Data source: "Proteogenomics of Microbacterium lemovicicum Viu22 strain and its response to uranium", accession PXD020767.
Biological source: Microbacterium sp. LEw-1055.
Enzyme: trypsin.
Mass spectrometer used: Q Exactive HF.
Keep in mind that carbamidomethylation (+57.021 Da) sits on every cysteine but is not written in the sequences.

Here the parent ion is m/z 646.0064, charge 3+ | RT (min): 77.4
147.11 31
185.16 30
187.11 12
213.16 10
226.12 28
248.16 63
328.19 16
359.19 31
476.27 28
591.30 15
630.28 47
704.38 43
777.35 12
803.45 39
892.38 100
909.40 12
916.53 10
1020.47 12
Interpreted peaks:
ion	m/z
y1	147.11
int. LV-CO	185.16
int. LV	213.16
y2	248.16
int. VLD	328.19
y3-H2O	359.19
y4	476.27
b6	630.28
y6	704.38
b7	777.35
y7	803.45
b8	892.38
y8	916.53
b9	1020.47
ID: AGERTDFDKLVLDVETK
Confidence in the match: confident
Also possible: none
Molecular formula: C84H138N22O30
Theoretical neutral mass: 1934.9949 Da
Error: +1.3 ppm
Explained intensity: 87%
Bonds covered: 9 of 16
Source protein: DNA-directed RNA polymerase subunit alpha (NMQ05_14460, A0ACD4B485)
Location: 183-199
Neutral mass: 1934.997 Da